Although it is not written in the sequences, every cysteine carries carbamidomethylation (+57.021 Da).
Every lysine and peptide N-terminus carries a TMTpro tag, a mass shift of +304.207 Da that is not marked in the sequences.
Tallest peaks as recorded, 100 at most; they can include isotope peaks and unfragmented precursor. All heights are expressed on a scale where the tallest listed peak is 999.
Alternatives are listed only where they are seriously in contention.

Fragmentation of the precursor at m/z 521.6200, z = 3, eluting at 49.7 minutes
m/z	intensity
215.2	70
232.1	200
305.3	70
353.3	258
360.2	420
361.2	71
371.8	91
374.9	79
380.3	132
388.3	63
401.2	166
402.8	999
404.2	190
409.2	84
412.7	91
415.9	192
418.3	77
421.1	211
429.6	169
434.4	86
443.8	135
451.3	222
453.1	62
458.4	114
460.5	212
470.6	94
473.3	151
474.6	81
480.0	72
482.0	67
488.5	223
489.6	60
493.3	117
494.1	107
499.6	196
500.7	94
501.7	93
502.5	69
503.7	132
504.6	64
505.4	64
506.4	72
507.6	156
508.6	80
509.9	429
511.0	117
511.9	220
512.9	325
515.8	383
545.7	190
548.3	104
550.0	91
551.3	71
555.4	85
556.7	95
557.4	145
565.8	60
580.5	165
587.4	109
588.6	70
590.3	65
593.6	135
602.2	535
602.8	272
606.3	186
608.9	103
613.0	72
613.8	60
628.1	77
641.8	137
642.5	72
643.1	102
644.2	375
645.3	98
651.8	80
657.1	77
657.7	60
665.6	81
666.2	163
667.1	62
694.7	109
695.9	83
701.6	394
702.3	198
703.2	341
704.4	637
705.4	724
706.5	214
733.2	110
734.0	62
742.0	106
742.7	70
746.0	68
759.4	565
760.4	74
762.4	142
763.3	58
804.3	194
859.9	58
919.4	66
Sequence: VSDVVDGNIQGR
How sure: almost certain, 99%
Chemical formula: C59[13C]7H112N18[15N]2O23 | Calculated mass: 1561.8385 Da | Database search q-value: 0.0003 | Protein match: Gasdermin-D (Gsdmd, Q9D8T2) | Organism: Mus musculus
Fragment ions: [(232.1, "y2"), (360.2, "y3"), (473.3, "y4"), (587.4, "y5"), (644.2, "y6"), (759.4, "y7"), (380.3, "y7^2"), (429.6, "y8^2"), (580.5, "y11^2"), (404.2, "b1"), (606.3, "b3"), (705.4, "b4"), (919.4, "b6"), (460.5, "b6^2"), (545.7, "b8^2"), (602.2, "b9^2"), (515.8, "prec-H2O^3"), (361.2, "y3 13C"), (645.3, "y6 13C"), (706.5, "b4 13C"), (760.4, "y7 13C")]

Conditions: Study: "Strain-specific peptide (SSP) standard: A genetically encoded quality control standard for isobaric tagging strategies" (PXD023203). Species sampled: Mus musculus. Mouse liver proteins digested with trypsin, peptides labelled with TMTpro 16-plex, pooled 1:1 across channels, C18 SPE; Orbitrap Eclipse LC-MS with hrMS2, SPS-MS3 or RTS-MS3 acquisition, with or without FAIMS. Recorded for this sample: material: liver; mixed channels: liver from 8 mouse strains (129S1/SvImJ, A/J, C57BL/6J, CAST/EiJ, NOD/ShiLtJ, NZO/HlLtJ, PWK/PhJ, WSB/EiJ). Digested with trypsin. How were the spectra acquired? On Orbitrap Eclipse, using CID. The fragment scans are low resolution (about ±0.5 m/z).